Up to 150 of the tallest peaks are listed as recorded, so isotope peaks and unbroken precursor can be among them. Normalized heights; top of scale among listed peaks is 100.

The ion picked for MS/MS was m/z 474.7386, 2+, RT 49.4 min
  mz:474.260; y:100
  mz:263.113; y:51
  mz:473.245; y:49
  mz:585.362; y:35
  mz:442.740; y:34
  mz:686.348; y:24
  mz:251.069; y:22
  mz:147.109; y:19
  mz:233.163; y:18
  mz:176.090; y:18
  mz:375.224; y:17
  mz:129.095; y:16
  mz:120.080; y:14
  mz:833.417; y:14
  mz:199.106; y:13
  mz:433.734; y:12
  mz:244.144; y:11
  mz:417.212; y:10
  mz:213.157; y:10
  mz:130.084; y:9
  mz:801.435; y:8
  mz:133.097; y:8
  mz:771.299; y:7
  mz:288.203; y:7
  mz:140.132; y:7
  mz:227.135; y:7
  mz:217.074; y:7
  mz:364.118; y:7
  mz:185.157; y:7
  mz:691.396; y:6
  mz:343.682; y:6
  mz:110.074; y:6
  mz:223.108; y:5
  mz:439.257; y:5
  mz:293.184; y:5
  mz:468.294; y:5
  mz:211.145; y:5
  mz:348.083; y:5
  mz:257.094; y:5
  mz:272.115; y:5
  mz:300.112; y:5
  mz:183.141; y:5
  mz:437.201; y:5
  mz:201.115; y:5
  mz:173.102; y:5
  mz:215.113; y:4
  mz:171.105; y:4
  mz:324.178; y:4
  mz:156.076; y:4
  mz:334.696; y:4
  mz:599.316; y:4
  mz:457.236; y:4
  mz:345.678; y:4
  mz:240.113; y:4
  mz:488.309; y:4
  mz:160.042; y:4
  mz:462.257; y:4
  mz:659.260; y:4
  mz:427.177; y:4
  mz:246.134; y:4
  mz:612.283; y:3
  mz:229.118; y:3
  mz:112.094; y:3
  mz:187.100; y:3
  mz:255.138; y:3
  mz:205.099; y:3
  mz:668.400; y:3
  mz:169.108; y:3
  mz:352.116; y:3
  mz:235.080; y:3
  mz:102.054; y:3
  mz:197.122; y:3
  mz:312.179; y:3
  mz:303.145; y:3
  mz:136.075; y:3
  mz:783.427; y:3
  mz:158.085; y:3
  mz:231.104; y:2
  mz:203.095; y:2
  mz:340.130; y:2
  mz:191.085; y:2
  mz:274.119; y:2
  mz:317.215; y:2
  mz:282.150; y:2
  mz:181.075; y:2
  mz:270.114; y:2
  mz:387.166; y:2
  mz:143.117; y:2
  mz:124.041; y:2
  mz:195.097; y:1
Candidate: M[+15.9949]DTPILDK 0.60
Neutral mass: 947.463 Da
Peak annotations: 375.22 -> y3 +LDK, 488.31 -> y4 +I, 585.36 -> y5 +P, 293.18 -> y5++, 801.44 -> y7 +DT, 364.12 -> b3 +M[+15.9949]DT, 130.08 -> y1-NH3, 668.40 -> y6-H2O, 783.43 -> y7-H2O, 442.74 -> prec-CH4SO++

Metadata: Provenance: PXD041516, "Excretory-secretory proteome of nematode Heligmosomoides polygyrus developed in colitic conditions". The material is from Heligmosomoides polygyrus bakeri. Experimental condition: material: excretory-secretory products; time: L4 stage (6 days post infection). The protein sample was treated with trypsin for digestion. Instrument used: LTQ Orbitrap Elite.